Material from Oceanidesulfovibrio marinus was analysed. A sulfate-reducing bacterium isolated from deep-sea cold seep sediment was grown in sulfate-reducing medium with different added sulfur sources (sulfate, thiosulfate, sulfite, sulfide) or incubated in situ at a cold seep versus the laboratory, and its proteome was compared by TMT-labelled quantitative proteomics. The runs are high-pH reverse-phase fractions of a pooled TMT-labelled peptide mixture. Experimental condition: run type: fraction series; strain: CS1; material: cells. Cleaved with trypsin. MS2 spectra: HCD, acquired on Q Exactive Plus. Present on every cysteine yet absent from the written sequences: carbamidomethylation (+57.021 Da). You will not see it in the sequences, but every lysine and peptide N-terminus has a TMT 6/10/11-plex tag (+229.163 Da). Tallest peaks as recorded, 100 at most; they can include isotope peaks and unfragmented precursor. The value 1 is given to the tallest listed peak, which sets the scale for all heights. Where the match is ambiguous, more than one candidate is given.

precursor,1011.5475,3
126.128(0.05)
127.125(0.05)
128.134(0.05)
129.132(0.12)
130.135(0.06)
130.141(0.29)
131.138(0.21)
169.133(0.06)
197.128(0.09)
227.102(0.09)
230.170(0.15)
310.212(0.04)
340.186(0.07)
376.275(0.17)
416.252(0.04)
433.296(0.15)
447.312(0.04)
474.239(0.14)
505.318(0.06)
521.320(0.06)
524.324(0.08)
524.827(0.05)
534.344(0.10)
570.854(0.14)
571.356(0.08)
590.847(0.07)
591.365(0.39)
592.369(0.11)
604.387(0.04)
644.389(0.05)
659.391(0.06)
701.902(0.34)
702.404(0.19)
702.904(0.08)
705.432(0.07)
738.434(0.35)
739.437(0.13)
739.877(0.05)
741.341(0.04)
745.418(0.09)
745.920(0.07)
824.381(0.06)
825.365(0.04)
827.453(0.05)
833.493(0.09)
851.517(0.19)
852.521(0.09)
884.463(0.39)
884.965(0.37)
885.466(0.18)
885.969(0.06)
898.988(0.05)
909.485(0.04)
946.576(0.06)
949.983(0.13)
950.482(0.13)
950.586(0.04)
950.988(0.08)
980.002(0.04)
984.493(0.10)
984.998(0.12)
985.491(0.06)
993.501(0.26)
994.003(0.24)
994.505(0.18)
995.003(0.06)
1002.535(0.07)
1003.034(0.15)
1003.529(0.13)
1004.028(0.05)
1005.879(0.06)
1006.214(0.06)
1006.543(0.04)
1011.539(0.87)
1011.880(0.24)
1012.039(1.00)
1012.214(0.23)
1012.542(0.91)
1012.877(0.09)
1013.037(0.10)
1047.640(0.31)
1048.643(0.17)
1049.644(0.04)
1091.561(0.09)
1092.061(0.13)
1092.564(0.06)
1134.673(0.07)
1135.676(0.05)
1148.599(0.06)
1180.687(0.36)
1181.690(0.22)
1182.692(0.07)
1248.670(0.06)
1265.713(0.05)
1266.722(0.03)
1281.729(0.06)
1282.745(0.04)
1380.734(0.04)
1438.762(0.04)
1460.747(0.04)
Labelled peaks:
m/z 376.275: y1
m/z 433.296: y2
m/z 534.344: y3
m/z 591.365: y4
m/z 738.434: y5
m/z 851.517: y6
m/z 950.586: y7
m/z 1047.640: y8
m/z 524.324: y8(2+)
m/z 1134.673: y9
m/z 1265.713: y10
m/z 1380.734: y11
m/z 474.239: b2
m/z 416.252: b3(2+)
m/z 521.320: b5(2+)
m/z 570.854: b6(2+)
m/z 644.389: b7(2+)
m/z 701.902: b8(2+)
m/z 745.418: b9(2+)
m/z 884.463: b11(2+)
m/z 949.983: b12(2+)
m/z 993.501: b13(2+)
m/z 1091.561: b15(2+)
m/z 984.493: b13-18(2+)
m/z 1005.879: precursor-17(3+)
m/z 1011.539: precursor(3+)
m/z 169.133: PV-28 internal
m/z 197.128: PV internal
m/z 310.212: PIV internal
m/z 230.170: cleaved tag
m/z 126.128: tag reporter
m/z 127.125: tag reporter
m/z 128.134: tag reporter
m/z 129.132: tag reporter
m/z 130.135: tag reporter
m/z 130.141: tag reporter
m/z 131.138: tag reporter
m/z 524.827: y8(2+) isotope
m/z 571.356: b6(2+) isotope
m/z 592.369: y4 isotope
m/z 702.404: b8(2+) isotope
m/z 702.904: b8(2+) 2nd isotope
m/z 739.437: y5 isotope
m/z 745.920: b9(2+) isotope
m/z 852.521: y6 isotope
m/z 884.965: b11(2+) isotope
m/z 885.466: b11(2+) 2nd isotope
m/z 885.969: b11(2+) 3rd isotope
m/z 950.482: b12(2+) isotope
m/z 950.988: b12(2+) 2nd isotope
m/z 984.998: b13-18(2+) isotope
m/z 985.491: b13-18(2+) 2nd isotope
m/z 994.003: b13(2+) isotope
m/z 994.505: b13(2+) 2nd isotope
m/z 995.003: b13(2+) 3rd isotope
m/z 1006.214: precursor-17(3+) isotope
m/z 1006.543: precursor-17(3+) 2nd isotope
m/z 1011.880: precursor(3+) isotope
m/z 1012.214: precursor(3+) 2nd isotope
m/z 1048.643: y8 isotope
m/z 1049.644: y8 2nd isotope
m/z 1092.061: b15(2+) isotope
m/z 1092.564: b15(2+) 2nd isotope
m/z 1135.676: y9 isotope
m/z 1266.722: y10 isotope
Peptide candidates: {"EDKPIVFDSYDMSPVLFGTGK": 0.99}
PTMs: only the fixed ones | Chemical formula: C131[13C]12H221N26[15N]3O40S | Calculated mass: 3031.6185 Da | Bond coverage: 18 of 20 | Measured neutral mass: 3031.621 Da | Residues whose order the peaks leave open: E1-D2, P4-I5